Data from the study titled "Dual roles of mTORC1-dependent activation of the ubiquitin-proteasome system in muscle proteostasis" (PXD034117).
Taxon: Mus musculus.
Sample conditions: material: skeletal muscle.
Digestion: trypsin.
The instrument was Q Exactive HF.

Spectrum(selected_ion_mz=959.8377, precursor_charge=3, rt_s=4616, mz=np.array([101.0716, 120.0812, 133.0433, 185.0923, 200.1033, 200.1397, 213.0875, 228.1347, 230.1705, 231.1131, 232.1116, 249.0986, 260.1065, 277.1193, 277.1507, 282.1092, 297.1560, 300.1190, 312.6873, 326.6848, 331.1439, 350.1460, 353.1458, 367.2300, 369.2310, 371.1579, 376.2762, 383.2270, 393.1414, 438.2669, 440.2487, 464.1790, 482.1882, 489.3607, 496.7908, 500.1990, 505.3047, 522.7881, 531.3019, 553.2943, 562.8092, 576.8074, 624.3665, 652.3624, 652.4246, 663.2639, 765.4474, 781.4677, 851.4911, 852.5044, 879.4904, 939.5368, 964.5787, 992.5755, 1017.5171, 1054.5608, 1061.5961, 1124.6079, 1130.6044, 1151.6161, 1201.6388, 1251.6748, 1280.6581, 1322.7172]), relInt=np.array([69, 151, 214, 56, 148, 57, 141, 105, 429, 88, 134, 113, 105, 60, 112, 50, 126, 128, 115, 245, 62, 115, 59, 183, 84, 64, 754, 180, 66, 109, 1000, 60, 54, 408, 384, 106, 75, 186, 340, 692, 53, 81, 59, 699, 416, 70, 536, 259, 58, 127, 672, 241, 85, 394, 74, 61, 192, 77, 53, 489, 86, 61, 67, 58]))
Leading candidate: (tmt)-HADVLNLC(cam)VAQFEPDSAEYIK(tmt)
ID confidence: 0.99
Elemental formula: C123[13C]8H203N29[15N]2O39S
Precursor error: +4.5 ppm
Cleavages seen: 19 of 20
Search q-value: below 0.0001
Source protein: Small ribosomal subunit protein mS22 (Mrps22, Q9CXW2)
Protein positions: 223-243
Species: Mus musculus
Ions assigned: 101.0716 [imm Q]; 120.0812 [imm F]; 133.0433 [imm C(cam)]; 185.0923 [PD-CO internal]; 200.1033 [AQ internal]; 200.1397 [LN-CO internal]; 213.0875 [PD internal]; 228.1347 [LN internal]; 230.1705 [intact tag]; 232.1116 [C(cam)V-CO internal]; 260.1065 [C(cam)V internal]; 277.1193 [FE internal]; 277.1507 [b3 2+]; 282.1092 [PDS-H2O internal]; 300.1190 [PDS internal]; 326.6848 [b4 2+]; 331.1439 [C(cam)VA internal]; 367.2300 [b1]; 371.1579 [PDSA internal]; 376.2762 [y1]; 383.2270 [b5 2+]; 438.2669 [b2]; 440.2487 [b6 2+]; 489.3607 [y2]; 496.7908 [b7 2+]; 500.1990 [PDSAE internal]; 553.2943 [b3]; 576.8074 [b8 2+]; 624.3665 [a4]; 652.3624 [b4]; 652.4246 [y3]; 663.2639 [PDSAEY internal]; 765.4474 [b5]; 781.4677 [y4]; 851.4911 [a6]; 852.5044 [y5]; 879.4904 [b6]; 939.5368 [y6]; 964.5787 [a7]; 992.5755 [b7]; 1054.5608 [y7]; 1151.6161 [y8]; 1251.6748 [b9]; 1280.6581 [y9]; 1322.7172 [b10]